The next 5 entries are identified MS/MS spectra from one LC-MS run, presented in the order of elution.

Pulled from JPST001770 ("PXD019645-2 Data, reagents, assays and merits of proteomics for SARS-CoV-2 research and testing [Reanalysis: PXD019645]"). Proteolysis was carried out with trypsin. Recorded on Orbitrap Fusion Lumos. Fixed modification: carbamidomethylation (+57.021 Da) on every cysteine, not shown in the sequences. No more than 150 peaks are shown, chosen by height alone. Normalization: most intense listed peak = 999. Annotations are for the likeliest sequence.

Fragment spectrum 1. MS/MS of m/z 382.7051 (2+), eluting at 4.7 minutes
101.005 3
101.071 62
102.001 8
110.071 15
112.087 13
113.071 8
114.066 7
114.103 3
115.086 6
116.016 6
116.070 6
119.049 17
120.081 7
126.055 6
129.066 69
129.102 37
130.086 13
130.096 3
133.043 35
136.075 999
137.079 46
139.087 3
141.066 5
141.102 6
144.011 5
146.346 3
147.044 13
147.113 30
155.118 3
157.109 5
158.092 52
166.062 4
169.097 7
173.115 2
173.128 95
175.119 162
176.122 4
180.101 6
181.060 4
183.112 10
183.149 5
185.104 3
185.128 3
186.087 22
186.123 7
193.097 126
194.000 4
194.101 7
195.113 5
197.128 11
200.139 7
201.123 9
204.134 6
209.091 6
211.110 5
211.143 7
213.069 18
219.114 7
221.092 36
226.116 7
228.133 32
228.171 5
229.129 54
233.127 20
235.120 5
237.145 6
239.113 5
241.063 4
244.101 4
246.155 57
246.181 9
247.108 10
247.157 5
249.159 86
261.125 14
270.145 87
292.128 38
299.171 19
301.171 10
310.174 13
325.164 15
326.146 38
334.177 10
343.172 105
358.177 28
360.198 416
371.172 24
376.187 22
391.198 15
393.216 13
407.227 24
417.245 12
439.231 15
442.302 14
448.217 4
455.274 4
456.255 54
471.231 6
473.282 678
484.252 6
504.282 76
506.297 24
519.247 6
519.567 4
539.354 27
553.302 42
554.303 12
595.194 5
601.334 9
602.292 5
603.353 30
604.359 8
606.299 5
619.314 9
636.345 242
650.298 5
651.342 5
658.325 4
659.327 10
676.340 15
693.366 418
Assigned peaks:
| m/z | ion |
|---|---|
| 101.071 | a2 |
| 112.087 | immonium R-NH3 |
| 129.066 | b2 |
| 136.075 | immonium Y |
| 137.079 | immonium Y isotope |
| 157.109 | y1-H2O |
| 158.092 | y1-NH3 |
| 175.119 | y1 |
| 176.122 | y1 isotope |
| 186.087 | internal NA |
| 193.097 | internal GY-CO |
| 194.101 | internal GY-CO isotope |
| 200.139 | internal LN-CO |
| 221.092 | internal GY |
| 228.133 | internal LN |
| 229.129 | y2-NH3 |
| 237.145 | y4 2+ |
| 246.155 | y2 |
| 247.157 | y2 isotope |
| 292.128 | b3 |
| 299.171 | internal LNA |
| 334.177 | internal GYL |
| 343.172 | y3-NH3 |
| 360.198 | y3 |
| 391.198 | internal YLN |
| 448.217 | internal GYLN |
| 455.274 | y4-H2O |
| 456.255 | y4-NH3 |
| 473.282 | y4 |
| 619.314 | y5-NH3 |
| 636.345 | y5 |
| 676.340 | y6-NH3 |
| 693.366 | y6 |
Top candidate: AGYLNAR
How sure: 0.99
Calculated monoisotopic mass: 763.3977 Da
Mass error: -2.7 ppm
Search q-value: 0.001

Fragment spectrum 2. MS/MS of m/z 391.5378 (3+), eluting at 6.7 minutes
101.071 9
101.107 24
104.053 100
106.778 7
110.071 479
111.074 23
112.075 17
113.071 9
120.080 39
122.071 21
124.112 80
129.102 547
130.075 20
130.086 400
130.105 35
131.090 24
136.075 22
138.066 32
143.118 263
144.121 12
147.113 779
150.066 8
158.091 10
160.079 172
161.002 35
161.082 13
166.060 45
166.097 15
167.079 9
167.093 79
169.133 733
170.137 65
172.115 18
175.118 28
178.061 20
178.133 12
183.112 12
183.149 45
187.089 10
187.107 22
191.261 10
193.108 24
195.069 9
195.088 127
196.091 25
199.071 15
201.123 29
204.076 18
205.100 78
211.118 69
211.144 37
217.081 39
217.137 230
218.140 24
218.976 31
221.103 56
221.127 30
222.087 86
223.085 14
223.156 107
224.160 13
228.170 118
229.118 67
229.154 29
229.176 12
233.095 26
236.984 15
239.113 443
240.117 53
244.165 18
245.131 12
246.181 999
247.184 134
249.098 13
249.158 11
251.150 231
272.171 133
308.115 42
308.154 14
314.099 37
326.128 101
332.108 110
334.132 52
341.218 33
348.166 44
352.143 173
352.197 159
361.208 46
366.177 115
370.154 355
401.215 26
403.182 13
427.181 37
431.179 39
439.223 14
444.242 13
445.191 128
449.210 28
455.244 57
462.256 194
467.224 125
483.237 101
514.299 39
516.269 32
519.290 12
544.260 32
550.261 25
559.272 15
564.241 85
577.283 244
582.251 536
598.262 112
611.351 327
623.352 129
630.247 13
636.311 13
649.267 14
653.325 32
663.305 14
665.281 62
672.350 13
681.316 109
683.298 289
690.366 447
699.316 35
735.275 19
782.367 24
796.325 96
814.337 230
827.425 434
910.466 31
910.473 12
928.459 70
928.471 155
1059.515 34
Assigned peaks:
| m/z | ion |
|---|---|
| 101.107 | immonium K |
| 104.053 | immonium M |
| 110.071 | immonium H |
| 111.074 | immonium H isotope |
| 129.102 | y1-H2O |
| 130.086 | y1-NH3 |
| 130.105 | y1-H2O isotope |
| 131.090 | y1-NH3 isotope |
| 147.113 | y1 |
| 217.137 | a2 |
| 218.140 | a2 isotope |
| 228.170 | y2-H2O |
| 229.154 | y2-NH3 |
| 229.176 | y2-H2O isotope |
| 245.131 | b2 |
| 246.181 | y2 |
| 247.184 | y2 isotope |
| 314.099 | internal DTD-H2O |
| 332.108 | internal DTD |
| 352.143 | internal MTH-H2O |
| 352.197 | internal THL |
| 361.208 | y3 |
| 366.177 | internal HLD |
| 370.154 | internal MTH |
| 431.179 | internal DTDV |
| 444.242 | y4-H2O |
| 445.191 | internal LDTD |
| 455.244 | a4 |
| 462.256 | y4 |
| 467.224 | internal THLD |
| 483.237 | b4 |
| 559.272 | y5-H2O |
| 577.283 | y5 |
| 672.350 | y6-H2O |
| 690.366 | y6 |
| 827.425 | y7 |
| 910.466 | y8-H2O |
| 928.471 | y8 |
| 1059.515 | y9 |
Top candidate: LMTHLDTDVK
How sure: 0.99
Calculated monoisotopic mass: 1171.5907 Da
Mass error: +0.7 ppm
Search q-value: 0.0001

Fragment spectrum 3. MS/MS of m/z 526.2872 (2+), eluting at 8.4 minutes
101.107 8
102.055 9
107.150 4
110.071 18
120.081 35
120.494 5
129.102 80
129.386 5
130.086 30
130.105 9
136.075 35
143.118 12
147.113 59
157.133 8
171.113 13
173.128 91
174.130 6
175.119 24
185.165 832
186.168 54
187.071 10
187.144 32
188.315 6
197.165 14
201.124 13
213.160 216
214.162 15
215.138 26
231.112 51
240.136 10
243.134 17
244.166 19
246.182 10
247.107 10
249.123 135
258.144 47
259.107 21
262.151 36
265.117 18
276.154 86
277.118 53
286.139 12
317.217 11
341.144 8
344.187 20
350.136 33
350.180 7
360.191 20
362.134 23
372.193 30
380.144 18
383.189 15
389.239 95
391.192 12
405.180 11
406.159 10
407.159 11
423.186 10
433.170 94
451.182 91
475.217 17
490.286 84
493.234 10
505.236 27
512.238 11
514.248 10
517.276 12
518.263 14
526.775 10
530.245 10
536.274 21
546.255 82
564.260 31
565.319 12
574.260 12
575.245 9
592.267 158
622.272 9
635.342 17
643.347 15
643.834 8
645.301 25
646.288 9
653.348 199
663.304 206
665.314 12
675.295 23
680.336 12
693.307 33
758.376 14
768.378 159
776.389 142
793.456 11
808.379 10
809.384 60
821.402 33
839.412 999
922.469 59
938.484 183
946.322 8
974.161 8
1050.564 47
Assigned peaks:
| m/z | ion |
|---|---|
| 101.107 | immonium K |
| 102.055 | immonium E |
| 129.102 | y1-H2O |
| 130.086 | y1-NH3 |
| 130.105 | y1-H2O isotope |
| 136.075 | immonium Y |
| 143.118 | internal VA-CO |
| 147.113 | y1 |
| 171.113 | internal VA |
| 185.165 | a2 |
| 186.168 | a2 isotope |
| 187.071 | internal AD |
| 187.144 | internal TL-CO |
| 213.160 | b2 |
| 214.162 | b2 isotope |
| 215.138 | internal TL |
| 243.134 | internal LE |
| 247.107 | internal YT-H2O |
| 258.144 | y2-H2O |
| 265.117 | internal YT |
| 276.154 | y2 |
| 286.139 | internal VAD |
| 350.136 | internal ADY |
| 362.134 | internal DYT-H2O |
| 380.144 | internal DYT |
| 389.239 | y3 |
| 451.182 | internal ADYT |
| 490.286 | y4 |
| 517.276 | precursor-H2O 2+ |
| 635.342 | y5-H2O |
| 653.348 | y5 |
| 768.378 | y6 |
| 821.402 | y7-H2O |
| 839.412 | y7 |
| 938.484 | y8 |
Top candidate: LVADYTLEK
How sure: 0.99
Calculated monoisotopic mass: 1050.5597 Da
Mass error: +0.1 ppm
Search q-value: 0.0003

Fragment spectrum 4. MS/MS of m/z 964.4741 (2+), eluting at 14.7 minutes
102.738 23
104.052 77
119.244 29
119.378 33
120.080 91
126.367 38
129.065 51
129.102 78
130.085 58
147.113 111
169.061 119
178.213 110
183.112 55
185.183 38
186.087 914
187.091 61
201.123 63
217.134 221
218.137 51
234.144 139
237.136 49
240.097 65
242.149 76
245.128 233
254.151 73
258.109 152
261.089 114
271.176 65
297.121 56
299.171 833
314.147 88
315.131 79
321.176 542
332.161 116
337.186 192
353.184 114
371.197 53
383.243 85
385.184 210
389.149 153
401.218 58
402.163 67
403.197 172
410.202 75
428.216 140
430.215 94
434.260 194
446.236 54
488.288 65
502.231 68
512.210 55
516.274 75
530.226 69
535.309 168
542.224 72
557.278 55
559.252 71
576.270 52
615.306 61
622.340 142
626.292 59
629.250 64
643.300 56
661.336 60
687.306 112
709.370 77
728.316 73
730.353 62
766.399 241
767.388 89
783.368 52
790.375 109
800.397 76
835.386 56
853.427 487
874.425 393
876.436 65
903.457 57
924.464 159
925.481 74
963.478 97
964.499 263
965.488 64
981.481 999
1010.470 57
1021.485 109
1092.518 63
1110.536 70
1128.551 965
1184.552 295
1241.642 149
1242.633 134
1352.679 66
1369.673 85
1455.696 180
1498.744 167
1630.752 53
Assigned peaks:
| m/z | ion |
|---|---|
| 104.052 | immonium M |
| 120.080 | immonium F |
| 129.065 | internal GA |
| 129.102 | y1-H2O |
| 130.085 | y1-NH3 |
| 147.113 | y1 |
| 169.061 | b2-NH3 |
| 183.112 | internal IS-H2O |
| 186.087 | b2 |
| 187.091 | b2 isotope |
| 201.123 | internal IS |
| 234.144 | y2 |
| 240.097 | internal EQ-H2O |
| 242.149 | internal QL |
| 258.109 | internal EQ |
| 261.089 | internal ME |
| 271.176 | a3 |
| 299.171 | b3 |
| 321.176 | y3 |
| 389.149 | internal MEQ |
| 430.215 | b4 |
| 434.260 | y4 |
| 446.236 | internal QLFG |
| 502.231 | internal LMEQ |
| 535.309 | y5 |
| 542.224 | b5-NH3 |
| 559.252 | b5 |
| 622.340 | y6 |
| 687.306 | b6 |
| 709.370 | y7 |
| 766.399 | y8 |
| 783.368 | b7-NH3 |
| 800.397 | b7 |
| 853.427 | y9 |
| 924.464 | y10 |
| 981.481 | y11 |
| 1110.536 | y12-H2O |
| 1128.551 | y12 |
| 1241.642 | y13 |
| 1352.679 | y14-NH3 |
| 1498.744 | y15 |
Top candidate: ANLMEQLFGASGSSTISSK
How sure: 0.99
Calculated monoisotopic mass: 1926.9357 Da
Mass error: -1.1 ppm
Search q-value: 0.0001

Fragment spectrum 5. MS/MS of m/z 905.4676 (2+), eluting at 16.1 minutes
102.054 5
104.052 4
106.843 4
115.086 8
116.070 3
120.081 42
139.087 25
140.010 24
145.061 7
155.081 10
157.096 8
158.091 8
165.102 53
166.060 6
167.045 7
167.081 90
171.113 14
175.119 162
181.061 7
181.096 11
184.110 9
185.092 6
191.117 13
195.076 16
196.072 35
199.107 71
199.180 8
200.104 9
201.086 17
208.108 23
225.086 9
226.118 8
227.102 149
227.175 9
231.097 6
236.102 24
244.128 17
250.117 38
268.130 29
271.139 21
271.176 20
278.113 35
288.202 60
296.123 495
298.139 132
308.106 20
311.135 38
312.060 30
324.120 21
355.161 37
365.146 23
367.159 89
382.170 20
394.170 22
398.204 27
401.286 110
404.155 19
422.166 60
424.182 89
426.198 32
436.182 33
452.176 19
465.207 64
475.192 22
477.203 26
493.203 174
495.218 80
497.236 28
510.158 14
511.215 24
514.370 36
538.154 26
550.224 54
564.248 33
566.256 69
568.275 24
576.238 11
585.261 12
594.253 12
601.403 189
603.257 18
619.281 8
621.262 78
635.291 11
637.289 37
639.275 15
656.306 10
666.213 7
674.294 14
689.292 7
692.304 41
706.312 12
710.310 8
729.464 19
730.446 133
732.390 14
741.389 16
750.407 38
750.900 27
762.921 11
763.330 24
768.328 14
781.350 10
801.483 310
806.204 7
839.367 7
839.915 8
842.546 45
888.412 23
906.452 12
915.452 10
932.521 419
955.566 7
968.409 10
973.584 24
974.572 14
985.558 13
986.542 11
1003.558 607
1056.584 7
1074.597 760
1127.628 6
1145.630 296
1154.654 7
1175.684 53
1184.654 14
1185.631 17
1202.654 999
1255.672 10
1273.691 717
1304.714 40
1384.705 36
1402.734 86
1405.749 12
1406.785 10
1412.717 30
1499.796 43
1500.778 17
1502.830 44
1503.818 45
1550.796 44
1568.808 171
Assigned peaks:
| m/z | ion |
|---|---|
| 102.054 | immonium E |
| 104.052 | immonium M |
| 120.081 | immonium F |
| 158.091 | y1-NH3 |
| 175.119 | y1 |
| 271.176 | y2-NH3 |
| 288.202 | y2 |
| 308.106 | b2 |
| 401.286 | y3 |
| 514.370 | y4 |
| 729.464 | y6 |
| 842.546 | y7 |
| 955.566 | y8-H2O |
| 973.584 | y8 |
| 1175.684 | y10 |
| 1304.714 | y11 |
| 1502.830 | y13 |
Top candidate: FCPTETTMLTNILLR
How sure: 0.90
Calculated monoisotopic mass: 1808.9165 Da
Mass error: +2.3 ppm
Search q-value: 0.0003